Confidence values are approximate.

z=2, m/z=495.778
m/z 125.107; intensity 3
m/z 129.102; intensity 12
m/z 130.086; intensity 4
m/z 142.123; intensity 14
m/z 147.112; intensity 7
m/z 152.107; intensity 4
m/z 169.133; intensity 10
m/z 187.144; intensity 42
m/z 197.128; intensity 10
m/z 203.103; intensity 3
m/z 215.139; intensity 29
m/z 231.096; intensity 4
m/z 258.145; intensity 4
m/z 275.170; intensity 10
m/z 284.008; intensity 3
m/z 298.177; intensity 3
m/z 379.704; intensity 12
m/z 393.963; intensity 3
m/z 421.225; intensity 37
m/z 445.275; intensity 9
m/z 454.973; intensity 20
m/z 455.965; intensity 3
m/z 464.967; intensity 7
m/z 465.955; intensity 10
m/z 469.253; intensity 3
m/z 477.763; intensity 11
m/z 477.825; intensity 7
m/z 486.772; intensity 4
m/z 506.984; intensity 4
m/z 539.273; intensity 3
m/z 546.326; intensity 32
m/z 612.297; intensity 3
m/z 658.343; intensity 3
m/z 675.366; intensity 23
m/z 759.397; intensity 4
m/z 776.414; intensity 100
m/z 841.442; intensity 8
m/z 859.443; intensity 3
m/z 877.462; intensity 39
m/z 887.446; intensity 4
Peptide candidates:
1. LTTETGLQK (confident, 99%)
Mods: none
Formula: C42H75N11O16
Cleavages seen: 7 of 8
Protein: Natural cytotoxicity triggering receptor 1 (NCR1, O76036)
Protein positions: 236-244
Organism: Homo sapiens
Stretches of unproven order: G6-L7
Fragment matches: 776.414 y7 | 187.144 a2 | 877.462 y8 | 546.326 y5 | 215.139 b2 | 675.366 y6 | 379.704 y7-18^2 | 129.102 y1-18 | 275.170 y2 | 197.128 b2-18 | 445.275 y4 | 147.112 y1 | 486.772 precursor-18^2 | 231.096 int TE | 258.145 y2-17 | 130.086 y1-17 | 298.177 b3-18 | 203.103 int TT | 658.343 y6-17 | 859.443 y8-18

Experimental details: Biological source: Homo sapiens. Ion dissociation was performed by HCD.